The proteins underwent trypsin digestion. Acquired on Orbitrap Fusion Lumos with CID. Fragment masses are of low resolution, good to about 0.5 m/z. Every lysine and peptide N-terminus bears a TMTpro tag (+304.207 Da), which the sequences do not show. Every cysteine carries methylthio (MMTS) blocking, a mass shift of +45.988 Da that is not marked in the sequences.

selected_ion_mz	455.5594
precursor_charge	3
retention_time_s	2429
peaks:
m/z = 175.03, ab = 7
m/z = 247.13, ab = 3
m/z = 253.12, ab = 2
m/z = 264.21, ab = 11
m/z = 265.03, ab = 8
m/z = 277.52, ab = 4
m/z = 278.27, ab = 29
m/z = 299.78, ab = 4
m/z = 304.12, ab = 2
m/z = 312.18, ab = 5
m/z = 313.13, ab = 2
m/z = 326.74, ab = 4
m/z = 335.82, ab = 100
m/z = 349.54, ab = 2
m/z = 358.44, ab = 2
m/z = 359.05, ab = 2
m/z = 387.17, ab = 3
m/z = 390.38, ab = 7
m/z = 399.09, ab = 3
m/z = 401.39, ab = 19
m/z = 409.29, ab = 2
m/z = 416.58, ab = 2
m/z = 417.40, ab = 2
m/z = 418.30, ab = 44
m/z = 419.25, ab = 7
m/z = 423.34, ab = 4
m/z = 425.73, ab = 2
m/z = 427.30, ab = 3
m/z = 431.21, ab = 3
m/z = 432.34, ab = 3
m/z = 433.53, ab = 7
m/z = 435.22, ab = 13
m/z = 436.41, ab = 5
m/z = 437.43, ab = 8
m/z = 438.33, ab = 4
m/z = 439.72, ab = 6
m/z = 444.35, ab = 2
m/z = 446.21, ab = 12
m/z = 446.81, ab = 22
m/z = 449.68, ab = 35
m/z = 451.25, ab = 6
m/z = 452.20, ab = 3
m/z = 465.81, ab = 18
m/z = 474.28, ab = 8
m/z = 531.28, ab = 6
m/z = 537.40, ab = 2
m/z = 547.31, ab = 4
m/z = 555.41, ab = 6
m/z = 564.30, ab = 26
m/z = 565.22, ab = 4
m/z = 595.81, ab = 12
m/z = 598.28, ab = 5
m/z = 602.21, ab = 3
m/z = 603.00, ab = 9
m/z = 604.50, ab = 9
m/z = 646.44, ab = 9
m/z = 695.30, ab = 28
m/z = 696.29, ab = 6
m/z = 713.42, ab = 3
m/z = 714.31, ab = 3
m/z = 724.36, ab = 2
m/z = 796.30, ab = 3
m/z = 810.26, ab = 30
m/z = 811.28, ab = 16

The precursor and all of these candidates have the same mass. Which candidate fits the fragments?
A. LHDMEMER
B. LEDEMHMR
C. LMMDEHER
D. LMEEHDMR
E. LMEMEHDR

LHDMEMER, choice A. b and y ion matches: 15 for A, 6 for B, 6 for C, 4 for D and 6 for E.

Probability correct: 0.99
Matched peaks: 175.03 y_1, 278.27 b_2++, 304.12 y_2, 335.82 b_3++, 390.38 a_1, 401.39 b_4++, 418.30 b_1, 419.25 b_1 13C, 435.22 y_3, 449.68 p-H2O+++, 474.28 y_7++, 531.28 b_6++, 537.40 b_2-H2O, 555.41 b_2, 564.30 y_4, 565.22 y_4 13C, 595.81 b_7++, 695.30 y_5, 696.29 y_5 13C, 810.26 y_6, 811.28 y_6 13C